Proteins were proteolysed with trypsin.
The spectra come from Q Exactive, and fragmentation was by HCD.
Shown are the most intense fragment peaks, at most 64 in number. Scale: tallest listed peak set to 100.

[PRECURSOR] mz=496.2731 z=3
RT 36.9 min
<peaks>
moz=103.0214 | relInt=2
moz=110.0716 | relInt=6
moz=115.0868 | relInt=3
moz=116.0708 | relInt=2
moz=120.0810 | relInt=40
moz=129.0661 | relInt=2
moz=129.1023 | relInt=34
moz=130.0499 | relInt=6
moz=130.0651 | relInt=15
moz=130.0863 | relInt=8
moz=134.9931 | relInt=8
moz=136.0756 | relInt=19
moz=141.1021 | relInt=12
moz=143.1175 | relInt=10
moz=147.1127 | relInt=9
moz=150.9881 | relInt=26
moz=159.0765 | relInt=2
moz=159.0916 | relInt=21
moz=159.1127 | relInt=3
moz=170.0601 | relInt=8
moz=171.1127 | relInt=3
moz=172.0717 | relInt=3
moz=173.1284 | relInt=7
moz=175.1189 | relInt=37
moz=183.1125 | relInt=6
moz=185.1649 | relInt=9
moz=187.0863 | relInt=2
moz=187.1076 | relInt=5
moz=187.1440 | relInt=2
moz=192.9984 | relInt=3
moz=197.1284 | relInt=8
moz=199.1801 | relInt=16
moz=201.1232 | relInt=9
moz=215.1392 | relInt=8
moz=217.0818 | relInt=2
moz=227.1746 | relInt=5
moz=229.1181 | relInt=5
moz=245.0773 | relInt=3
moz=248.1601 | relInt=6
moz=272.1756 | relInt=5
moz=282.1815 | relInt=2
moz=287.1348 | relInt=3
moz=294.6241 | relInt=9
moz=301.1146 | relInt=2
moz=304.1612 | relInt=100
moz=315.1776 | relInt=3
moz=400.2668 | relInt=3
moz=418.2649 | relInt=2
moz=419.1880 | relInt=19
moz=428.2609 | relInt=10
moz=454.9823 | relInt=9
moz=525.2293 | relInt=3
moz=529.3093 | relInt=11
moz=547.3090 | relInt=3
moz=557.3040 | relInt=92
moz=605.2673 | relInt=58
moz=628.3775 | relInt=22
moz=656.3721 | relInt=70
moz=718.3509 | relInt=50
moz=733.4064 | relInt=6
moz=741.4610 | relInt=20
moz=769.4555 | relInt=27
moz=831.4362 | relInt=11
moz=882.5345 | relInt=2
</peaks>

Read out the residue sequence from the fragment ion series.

The 3+ precursor ion, m/z 496.2731, has neutral mass 1485.797 Da.

y ladder from the C-terminus, baseline water + proton = 19.018:
y1 175.1189: +156.1011 = R
y2 304.1612: +129.0423 = E
y3 419.1880: +115.0268 = D
y4 605.2673: +186.0793 = W
y5 718.3509: +113.0836 = L/I
y6 831.4362: +113.0853 = L/I
Beyond the last y ion, up to the whole peptide (MH+): 655.37 = an open gap

With a proton (1.007) as the starting point, the b ladder from the N-terminus reads:
b 315.1776: +314.1703 = a gap, perhaps K + W
b 428.2609: +113.0833 = L/I
b 557.3040: +129.0431 = E
b 656.3721: +99.0681 = V
b 769.4555: +113.0834 = L/I
b 882.5345: +113.0790 = L/I

Result: <314.1703>LEVLLWDER, incomplete where a mass is shown. L is written for L/I.

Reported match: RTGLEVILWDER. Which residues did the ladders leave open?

314.1703 = RTG (calculated 314.170)
Its calculated mass is 1485.794 Da, and the precursor gives 1485.797.

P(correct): 0.99
Ions assigned:
y1: 175.1189
y2: 304.1612
y3: 419.1880
y4: 605.2673
y5: 718.3509
y6: 831.4362
b3: 315.1776
b4: 428.2609
b5: 557.3040
b6: 656.3721
b7: 769.4555
b8: 882.5345
y2-NH3: 287.1348
y4-NH3(2+): 294.6241
a4: 400.2668
a5: 529.3093
a6: 628.3775
a7: 741.4610
int(GL-CO): 143.1175
int(TG): 159.0765
int(GL): 171.1127
int(IL-CO): 199.1801
int(EV-CO): 201.1232
int(DE-CO): 217.0818
int(IL): 227.1746
int(EV): 229.1181
int(DE): 245.0773
immonium W: 159.0916